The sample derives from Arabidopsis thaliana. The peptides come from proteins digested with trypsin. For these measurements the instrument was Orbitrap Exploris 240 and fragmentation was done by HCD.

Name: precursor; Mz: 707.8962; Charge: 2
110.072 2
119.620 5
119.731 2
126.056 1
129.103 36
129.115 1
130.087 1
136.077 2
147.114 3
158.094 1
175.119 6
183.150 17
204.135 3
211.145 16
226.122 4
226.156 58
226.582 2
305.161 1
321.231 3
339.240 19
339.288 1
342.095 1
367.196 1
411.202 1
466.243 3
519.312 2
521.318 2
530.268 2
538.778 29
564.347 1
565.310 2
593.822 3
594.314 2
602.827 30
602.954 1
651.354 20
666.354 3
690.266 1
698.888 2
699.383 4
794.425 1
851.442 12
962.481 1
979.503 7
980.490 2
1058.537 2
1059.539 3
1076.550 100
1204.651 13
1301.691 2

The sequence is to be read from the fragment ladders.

Precursor m/z 707.8962 at 2+ works out to 1413.778 Da neutral mass.

In the y series, reading runs from the C-terminus and begins at water plus a proton (19.018):
y1 175.119: +156.101 = R
y ion 466.243: +291.124 = a gap consistent with Q + Y
y ion 565.310: +99.067 = V
y ion 666.354: +101.044 = T
y ion 794.425: +128.071 = Q
y ion 851.442: +57.017 = G
y ion 979.503: +128.061 = Q
y ion 1076.550: +97.047 = P
y ion 1204.651: +128.101 = K
y ion 1301.691: +97.040 = P
Intact peptide (MH+) less the final y ion: 113.09 = L/I

Reading from the N-terminal end, the b series starts at a proton (1.007):
b2 211.145: +210.138 = a gap consistent with L/I + P
b3 339.240: +128.095 = K
b5 564.347: +225.107 = a gap consistent with P + Q

From these steps alone: LPKPQGQTV[291.124 Da]R. Mass does not tell L from I, so L stands for either.

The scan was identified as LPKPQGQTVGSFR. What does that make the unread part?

291.124 Da is GSF, whose residues add up to 291.122.
Peptide mass: 1413.773 Da (calculated).

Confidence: confident, 99%
Matched peaks: 129.115 -> imm(R); 158.094 -> y1-NH3; 175.119 -> y1; 183.150 -> a2; 211.145 -> b2; 226.156 -> int. PK; 305.161 -> y2-NH3; 321.231 -> b3-H2O; 339.240 -> b3; 411.202 -> int. PQGQ; 466.243 -> y4; 530.268 -> y10-NH3²⁺; 538.778 -> y10²⁺; 564.347 -> b5; 565.310 -> y5; 593.822 -> y11-H2O²⁺; 594.314 -> y11-NH3²⁺; 602.827 -> y11²⁺; 651.354 -> y12²⁺; 666.354 -> y6; 698.888 -> precursor-H2O²⁺; 699.383 -> precursor-NH3²⁺; 794.425 -> y7; 851.442 -> y8; 962.481 -> y9-NH3; 979.503 -> y9; 1058.537 -> y10-H2O; 1059.539 -> y10-NH3; 1076.550 -> y10; 1204.651 -> y11; 1301.691 -> y12